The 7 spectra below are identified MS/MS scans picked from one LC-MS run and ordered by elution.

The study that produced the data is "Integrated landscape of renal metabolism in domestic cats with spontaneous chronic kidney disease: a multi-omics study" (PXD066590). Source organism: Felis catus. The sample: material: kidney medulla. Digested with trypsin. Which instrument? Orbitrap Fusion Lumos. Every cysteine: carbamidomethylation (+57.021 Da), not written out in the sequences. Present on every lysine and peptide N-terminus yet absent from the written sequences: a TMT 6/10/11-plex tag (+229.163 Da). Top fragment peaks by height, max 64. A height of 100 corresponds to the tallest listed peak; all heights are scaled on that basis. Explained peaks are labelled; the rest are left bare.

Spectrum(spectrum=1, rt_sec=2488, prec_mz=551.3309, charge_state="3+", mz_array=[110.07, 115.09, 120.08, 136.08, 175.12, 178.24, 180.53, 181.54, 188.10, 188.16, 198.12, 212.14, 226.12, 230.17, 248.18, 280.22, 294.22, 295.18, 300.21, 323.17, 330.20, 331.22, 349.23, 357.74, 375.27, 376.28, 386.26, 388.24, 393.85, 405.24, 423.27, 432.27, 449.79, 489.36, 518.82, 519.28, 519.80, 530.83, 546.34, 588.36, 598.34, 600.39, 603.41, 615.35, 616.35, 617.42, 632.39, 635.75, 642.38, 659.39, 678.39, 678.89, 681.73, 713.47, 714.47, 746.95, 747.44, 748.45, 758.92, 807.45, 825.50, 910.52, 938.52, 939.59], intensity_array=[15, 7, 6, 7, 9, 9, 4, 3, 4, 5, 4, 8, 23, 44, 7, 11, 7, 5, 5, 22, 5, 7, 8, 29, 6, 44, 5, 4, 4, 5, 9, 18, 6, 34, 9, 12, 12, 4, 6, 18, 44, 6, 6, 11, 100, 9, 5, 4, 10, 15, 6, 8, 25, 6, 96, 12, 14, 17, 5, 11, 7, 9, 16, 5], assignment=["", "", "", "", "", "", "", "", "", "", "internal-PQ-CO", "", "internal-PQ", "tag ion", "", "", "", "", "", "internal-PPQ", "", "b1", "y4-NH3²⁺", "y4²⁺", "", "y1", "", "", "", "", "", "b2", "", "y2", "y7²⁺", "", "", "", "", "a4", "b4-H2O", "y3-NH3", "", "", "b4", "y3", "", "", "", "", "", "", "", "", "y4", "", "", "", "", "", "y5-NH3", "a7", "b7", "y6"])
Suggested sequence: TTPSPPQPQIK (prob. 99%)

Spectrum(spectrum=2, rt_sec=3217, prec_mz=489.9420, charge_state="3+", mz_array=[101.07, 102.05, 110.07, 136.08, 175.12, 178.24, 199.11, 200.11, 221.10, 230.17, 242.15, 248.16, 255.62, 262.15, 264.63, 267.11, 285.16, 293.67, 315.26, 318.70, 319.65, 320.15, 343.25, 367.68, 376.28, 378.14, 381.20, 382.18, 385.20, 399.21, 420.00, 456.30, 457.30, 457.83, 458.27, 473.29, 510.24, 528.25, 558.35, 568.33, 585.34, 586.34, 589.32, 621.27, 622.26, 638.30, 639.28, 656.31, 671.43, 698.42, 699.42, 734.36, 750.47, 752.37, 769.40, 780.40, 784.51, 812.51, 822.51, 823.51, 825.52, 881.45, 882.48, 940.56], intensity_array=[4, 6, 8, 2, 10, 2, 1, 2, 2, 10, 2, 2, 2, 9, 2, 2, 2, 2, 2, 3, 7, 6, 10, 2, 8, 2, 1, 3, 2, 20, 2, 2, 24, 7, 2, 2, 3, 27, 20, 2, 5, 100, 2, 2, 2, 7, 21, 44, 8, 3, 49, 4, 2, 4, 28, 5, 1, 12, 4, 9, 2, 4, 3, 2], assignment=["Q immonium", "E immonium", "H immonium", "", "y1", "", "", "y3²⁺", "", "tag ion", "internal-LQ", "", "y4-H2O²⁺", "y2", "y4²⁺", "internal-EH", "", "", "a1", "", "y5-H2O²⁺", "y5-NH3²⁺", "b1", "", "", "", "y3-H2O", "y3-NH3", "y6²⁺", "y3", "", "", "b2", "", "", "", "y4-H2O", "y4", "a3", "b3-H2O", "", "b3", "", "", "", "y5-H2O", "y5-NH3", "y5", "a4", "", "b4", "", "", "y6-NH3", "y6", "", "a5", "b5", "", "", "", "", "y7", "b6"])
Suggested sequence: LNELLQEHSR (prob. 99%)

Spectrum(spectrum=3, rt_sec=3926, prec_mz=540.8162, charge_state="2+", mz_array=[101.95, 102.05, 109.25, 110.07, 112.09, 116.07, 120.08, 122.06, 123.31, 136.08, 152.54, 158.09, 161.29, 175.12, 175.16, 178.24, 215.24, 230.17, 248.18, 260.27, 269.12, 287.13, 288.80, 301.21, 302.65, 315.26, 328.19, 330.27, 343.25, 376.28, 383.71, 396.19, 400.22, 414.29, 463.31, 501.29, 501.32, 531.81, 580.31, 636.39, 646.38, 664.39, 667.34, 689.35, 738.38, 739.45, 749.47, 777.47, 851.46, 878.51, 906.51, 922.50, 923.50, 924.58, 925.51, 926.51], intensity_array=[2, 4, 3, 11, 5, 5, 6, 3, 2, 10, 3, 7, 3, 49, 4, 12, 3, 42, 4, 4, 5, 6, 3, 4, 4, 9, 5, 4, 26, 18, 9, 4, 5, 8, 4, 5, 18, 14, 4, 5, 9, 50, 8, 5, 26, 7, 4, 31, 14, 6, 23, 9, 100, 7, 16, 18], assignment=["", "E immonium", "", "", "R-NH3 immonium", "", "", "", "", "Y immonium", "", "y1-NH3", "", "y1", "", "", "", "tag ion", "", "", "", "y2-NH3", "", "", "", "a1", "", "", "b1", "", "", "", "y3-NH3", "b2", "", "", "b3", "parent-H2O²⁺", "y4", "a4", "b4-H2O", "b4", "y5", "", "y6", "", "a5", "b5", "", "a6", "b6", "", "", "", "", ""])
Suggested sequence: LASYLER (prob. 98%)

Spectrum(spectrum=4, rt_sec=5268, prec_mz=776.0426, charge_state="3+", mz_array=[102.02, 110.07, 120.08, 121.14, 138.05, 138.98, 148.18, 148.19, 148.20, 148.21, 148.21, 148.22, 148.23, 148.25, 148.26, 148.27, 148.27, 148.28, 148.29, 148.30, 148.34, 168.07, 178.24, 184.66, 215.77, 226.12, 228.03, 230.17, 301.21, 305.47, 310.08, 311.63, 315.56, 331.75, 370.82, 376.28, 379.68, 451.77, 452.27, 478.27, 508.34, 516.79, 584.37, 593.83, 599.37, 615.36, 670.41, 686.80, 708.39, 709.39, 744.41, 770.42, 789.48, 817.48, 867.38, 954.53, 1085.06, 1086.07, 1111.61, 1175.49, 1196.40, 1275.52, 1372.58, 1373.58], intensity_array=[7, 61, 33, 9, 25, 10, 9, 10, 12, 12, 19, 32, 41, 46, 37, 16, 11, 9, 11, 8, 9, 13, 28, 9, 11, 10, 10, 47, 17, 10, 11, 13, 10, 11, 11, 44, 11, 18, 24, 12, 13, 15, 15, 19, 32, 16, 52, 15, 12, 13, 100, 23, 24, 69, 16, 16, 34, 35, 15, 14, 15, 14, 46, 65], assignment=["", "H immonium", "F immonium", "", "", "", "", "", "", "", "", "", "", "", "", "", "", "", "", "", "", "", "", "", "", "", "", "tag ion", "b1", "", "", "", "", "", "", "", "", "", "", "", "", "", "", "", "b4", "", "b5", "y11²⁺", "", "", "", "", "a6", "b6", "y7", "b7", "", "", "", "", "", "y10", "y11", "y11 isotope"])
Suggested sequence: ALGQAFHPTCFTCVTCAR (prob. 90%)

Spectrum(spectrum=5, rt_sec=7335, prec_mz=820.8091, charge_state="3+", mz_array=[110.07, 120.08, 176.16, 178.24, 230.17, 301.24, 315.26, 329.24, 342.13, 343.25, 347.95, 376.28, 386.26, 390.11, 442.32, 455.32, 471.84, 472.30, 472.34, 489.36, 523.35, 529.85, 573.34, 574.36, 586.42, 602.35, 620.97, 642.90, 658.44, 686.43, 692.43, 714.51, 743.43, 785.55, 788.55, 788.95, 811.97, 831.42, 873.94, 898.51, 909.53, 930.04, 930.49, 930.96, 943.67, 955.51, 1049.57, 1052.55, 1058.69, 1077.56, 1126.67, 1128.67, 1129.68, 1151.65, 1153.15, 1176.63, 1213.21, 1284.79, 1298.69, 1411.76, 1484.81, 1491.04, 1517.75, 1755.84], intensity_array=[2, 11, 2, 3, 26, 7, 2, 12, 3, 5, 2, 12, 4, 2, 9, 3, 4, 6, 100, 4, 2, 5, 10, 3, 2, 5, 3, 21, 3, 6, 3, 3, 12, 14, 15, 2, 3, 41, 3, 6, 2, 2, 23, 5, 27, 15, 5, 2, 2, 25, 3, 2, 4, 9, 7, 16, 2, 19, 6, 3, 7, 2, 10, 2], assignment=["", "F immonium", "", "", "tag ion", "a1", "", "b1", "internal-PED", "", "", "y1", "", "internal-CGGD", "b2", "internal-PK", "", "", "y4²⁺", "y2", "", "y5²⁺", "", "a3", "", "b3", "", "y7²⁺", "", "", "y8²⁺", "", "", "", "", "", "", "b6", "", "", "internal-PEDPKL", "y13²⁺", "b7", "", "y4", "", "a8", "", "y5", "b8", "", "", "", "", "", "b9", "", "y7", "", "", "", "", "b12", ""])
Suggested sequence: VLCGGDVFVPEDPKLK (prob. 99%)

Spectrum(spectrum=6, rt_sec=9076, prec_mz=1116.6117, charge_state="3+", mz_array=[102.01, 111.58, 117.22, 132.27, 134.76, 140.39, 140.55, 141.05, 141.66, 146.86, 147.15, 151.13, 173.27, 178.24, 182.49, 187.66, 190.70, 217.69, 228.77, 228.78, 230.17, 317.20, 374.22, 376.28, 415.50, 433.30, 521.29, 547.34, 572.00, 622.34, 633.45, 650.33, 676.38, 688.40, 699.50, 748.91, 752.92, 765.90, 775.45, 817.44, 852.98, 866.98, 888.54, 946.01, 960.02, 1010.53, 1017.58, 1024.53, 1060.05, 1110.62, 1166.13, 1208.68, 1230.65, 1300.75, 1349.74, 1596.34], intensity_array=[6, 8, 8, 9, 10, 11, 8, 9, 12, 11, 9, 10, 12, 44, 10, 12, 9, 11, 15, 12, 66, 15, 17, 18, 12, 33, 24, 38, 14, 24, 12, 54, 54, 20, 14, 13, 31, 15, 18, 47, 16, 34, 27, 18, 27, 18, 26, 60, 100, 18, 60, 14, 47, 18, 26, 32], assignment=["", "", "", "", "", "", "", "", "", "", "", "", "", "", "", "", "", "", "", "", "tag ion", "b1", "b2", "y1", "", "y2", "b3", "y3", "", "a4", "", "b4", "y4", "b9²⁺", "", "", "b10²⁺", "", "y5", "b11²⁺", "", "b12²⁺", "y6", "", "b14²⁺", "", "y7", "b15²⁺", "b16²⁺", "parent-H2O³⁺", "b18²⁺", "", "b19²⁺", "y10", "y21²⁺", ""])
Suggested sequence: SGFEPASLKEEVGEEAIVELVENGK (prob. 99%)

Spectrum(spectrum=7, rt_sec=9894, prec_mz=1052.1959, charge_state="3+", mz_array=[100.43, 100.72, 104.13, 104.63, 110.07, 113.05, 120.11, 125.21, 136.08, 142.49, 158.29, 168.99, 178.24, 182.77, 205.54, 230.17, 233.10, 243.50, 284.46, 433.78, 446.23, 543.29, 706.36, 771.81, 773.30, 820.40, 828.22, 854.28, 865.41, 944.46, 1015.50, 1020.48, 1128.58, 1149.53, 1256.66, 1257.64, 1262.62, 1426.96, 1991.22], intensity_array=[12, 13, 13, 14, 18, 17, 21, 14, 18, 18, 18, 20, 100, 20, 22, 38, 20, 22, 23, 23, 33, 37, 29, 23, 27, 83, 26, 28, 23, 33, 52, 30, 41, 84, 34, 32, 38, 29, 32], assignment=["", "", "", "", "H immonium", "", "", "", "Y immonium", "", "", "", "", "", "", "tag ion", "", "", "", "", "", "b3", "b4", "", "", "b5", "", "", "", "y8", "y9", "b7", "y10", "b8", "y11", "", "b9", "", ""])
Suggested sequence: SPEYNAEELVNYFLQLATAQGQHFR (prob. 90%)